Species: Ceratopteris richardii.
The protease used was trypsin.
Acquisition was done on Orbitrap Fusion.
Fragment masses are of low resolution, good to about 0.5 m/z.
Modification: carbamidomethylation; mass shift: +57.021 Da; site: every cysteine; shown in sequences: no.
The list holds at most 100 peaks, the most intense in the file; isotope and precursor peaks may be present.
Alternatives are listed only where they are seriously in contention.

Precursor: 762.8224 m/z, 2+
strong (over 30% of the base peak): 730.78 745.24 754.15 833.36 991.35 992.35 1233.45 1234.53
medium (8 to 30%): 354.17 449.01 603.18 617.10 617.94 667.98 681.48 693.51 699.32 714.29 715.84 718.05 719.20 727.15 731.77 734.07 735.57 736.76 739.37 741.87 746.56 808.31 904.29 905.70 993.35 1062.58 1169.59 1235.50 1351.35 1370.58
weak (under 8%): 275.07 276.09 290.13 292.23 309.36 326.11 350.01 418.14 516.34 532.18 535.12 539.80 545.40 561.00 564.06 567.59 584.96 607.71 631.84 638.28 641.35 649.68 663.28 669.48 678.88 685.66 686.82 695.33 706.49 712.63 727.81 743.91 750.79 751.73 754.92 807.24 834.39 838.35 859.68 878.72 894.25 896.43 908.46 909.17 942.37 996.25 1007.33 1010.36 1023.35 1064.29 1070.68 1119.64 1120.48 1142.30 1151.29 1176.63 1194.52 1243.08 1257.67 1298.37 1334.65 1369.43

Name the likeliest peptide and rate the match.
YQGGGASADSM[+15.9949]QSLH
Chance of being right: 99%

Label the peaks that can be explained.
b2-NH3+ = 275.07 | b2+ = 292.23 | b7-H2O+ = 603.18 | y13++ = 617.10 | y14++ = 681.48 | y6+ = 718.05 | parent-H2O++ = 754.15 | b9+ = 807.24 | y7+ = 833.36 | y7+ isotope = 834.39 | b10+ = 894.25 | y8+ = 904.29 | y9+ = 991.35 | y9+ isotope = 992.35 | b11-H2O+ = 1023.35 | y10+ = 1062.58 | b12-H2O+ = 1151.29 | b12+ = 1169.59 | y13+ = 1233.45 | b14+ = 1369.43